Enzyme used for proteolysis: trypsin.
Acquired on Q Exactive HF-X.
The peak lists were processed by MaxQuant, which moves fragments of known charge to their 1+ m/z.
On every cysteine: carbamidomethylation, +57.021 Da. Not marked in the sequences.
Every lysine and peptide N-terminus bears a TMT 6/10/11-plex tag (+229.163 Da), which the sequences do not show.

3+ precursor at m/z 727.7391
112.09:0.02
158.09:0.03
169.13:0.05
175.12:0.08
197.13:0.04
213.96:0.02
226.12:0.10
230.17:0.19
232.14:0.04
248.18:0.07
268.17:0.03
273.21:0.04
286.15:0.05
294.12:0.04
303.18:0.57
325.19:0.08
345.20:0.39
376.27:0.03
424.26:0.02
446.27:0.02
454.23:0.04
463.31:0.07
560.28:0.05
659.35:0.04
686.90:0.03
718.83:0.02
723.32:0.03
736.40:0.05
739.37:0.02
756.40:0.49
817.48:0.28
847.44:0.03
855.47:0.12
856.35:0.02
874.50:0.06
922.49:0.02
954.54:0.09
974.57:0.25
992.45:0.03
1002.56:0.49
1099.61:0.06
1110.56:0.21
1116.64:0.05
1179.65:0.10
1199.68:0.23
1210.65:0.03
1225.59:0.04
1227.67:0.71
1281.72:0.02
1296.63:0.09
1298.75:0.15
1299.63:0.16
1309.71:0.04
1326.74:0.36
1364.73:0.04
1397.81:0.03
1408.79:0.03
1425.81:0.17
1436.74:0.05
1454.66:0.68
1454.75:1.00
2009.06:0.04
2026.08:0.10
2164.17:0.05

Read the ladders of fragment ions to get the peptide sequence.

The precursor has m/z 727.7391 and charge 3+, which gives a neutral mass of 2180.195 Da.

y ladder, read from the C-terminal end, beginning with water plus a proton (19.018):
y1 175.12: +156.10 = R
y2 303.18: +128.06 = Q
y ion 560.28: +257.10 = maybe A + W, or C(+57.02) + P, or E + Q; order not shown
y ion 659.35: +99.07 = V
y ion 756.40: +97.05 = P
y ion 855.47: +99.07 = V
y ion 954.54: +99.07 = V
y ion 1179.65: +225.11 = maybe P + Q; order not shown
y ion 1364.73: +185.08 = maybe A + N, or G + Q; order not shown
Beyond the last y ion, up to the whole peptide (MH+): 816.47 = a gap that this step does not resolve

For the b series, read from the N-terminus and start from a proton (1.007):
b1 345.20: +344.19 = D with the terminal +229.16
b3 817.48: +472.28 = maybe D + K(+229.16); order not shown
b4 874.50: +57.02 = G
b5 1002.56: +128.06 = Q
b6 1099.61: +97.05 = P
b7 1227.67: +128.06 = Q
b8 1326.74: +99.07 = V
b9 1425.81: +99.07 = V

Putting the steps together: D<gap 472.28>GQPQVVPV<gap 257.10>QR. This is not a full sequence.

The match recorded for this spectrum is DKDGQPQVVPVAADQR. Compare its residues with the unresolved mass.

Gap 472.28 -> K(+229.16)D (472.285)
Gap 257.10 -> AAD (257.101)
Total: 2180.196 Da calculated, 2180.195 Da from the precursor.

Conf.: 99%
What each peak is:
112.09	immonium R-NH3
158.09	y1-NH3
169.13	internal VP-CO
175.12	y1
197.13	internal VP
226.12	internal QP
230.17	whole tag
268.17	internal PVA
286.15	y2-NH3
303.18	y2
325.19	internal PQV
345.20	b1
424.26	internal PQVV
454.23	internal PVAAD
560.28	y5
659.35	y6
739.37	y7-NH3
756.40	y7
817.48	b3
855.47	y8
874.50	b4
954.54	y9
974.57	a5
1002.56	b5
1099.61	b6
1179.65	y11
1199.68	a7
1210.65	b7-NH3
1227.67	b7
1298.75	a8
1309.71	b8-NH3
1326.74	b8
1364.73	y13
1397.81	a9
1408.79	b9-NH3
1425.81	b9